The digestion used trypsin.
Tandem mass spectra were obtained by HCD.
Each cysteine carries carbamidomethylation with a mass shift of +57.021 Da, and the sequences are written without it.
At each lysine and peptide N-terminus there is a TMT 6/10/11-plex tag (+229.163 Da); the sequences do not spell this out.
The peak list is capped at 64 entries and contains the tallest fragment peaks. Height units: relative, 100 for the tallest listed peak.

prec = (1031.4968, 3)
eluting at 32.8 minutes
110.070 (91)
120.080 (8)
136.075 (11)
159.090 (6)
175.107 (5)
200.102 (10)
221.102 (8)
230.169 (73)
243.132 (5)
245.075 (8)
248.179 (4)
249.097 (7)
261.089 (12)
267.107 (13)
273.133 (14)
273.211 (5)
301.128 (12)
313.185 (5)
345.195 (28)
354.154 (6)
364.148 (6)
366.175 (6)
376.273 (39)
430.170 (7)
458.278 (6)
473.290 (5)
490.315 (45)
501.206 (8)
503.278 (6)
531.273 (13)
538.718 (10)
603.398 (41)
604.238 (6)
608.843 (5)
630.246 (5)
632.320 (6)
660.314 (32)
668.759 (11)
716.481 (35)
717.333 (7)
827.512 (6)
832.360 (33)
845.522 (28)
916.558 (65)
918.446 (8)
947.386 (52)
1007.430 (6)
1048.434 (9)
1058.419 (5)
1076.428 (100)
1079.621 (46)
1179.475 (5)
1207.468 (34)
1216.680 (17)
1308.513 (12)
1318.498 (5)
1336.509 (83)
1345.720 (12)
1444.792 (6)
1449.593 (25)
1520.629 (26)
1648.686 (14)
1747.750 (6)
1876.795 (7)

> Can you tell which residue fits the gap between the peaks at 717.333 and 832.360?
Gap 115.027: aspartate (D), residue mass 115.027.

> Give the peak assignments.
  110.07 immonium H
  136.08 immonium Y
  159.09 immonium W
  200.10 int. AQ
  230.17 intact tag
  243.13 int. EL
  245.08 int. DE
  249.10 int. EH-H2O
  261.09 int. EM
  267.11 int. EH
  273.13 int. HY-CO
  301.13 int. HY
  313.19 int. LAQ
  345.20 b1
  364.15 int. YAE
  366.18 int. VEH
  376.27 y1
  430.17 int. EHY
  473.29 y2-NH3
  490.32 y2
  501.21 int. EHYA
  503.28 a2
  531.27 b2
  603.40 y3
  608.84 y8^2
  632.32 a3
  660.31 b3
  716.48 y4
  717.33 b4
  827.51 y5-H2O
  832.36 b5
  845.52 y5
  916.56 y6
  947.39 b6
  1007.43 b15^2
  1048.43 a7
  1058.42 b7-H2O
  1076.43 b7
  1079.62 y7
  1179.48 a8
  1207.47 b8
  1216.68 y8
  1308.51 a9
  1318.50 b9-H2O
  1336.51 b9
  1345.72 y9
  1444.79 y10
  1449.59 b10
  1520.63 b11
  1648.69 b12
  1747.75 b13
  1876.80 b14

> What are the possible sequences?
  DWEGDDEMELAQVEHYAELLNK (99%)

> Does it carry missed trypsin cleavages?
Count: 0.

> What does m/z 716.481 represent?
The m/z 716.481 peak is y4, meaning the last 4 residues (LLNK), charge 1+.

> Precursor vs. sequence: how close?
The calculated m/z equals 1031.5023; accordingly, the error equals -5.3 ppm.